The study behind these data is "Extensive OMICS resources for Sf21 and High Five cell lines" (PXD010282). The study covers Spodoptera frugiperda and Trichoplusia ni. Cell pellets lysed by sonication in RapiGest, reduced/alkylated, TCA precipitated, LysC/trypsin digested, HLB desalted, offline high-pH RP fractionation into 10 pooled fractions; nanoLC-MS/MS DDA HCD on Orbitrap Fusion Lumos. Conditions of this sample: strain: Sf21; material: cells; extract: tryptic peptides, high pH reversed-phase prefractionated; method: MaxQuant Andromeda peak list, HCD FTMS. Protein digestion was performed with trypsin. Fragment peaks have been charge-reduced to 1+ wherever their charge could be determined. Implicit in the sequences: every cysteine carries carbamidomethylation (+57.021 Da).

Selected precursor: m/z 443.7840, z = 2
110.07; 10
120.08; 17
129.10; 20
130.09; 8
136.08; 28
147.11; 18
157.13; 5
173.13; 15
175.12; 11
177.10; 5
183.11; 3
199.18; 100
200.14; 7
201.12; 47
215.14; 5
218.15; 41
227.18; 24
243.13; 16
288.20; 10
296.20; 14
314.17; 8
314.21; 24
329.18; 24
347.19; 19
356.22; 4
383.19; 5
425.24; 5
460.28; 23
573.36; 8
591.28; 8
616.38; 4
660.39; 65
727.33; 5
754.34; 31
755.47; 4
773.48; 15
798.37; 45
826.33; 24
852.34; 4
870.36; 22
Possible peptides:
1. LLSLLEAK | secure
Formula: C41H75N9O12; Calculated monoisotopic mass: 885.5535 Da; From protein: BolA-like protein K11H12.1 (LOC118268280, A0A9R0D3D5); Residues: 34-41; Precursor neutral mass: 885.553 Da
Fragment annotation: 147.11 y1, 218.15 y2, 347.19 y3, 460.28 y4, 573.36 y5, 660.39 y6, 773.48 y7, 227.18 b2, 314.21 b3, 129.10 y1-H2O, 130.09 y1-NH3, 200.14 y2-H2O, 201.12 y2-NH3, 329.18 y3-H2O, 755.47 y7-H2O, 296.20 b3-H2O, 199.18 a2, 215.14 int. LE-CO, 243.13 int. LE, 314.17 int. LEA, 356.22 int. LLE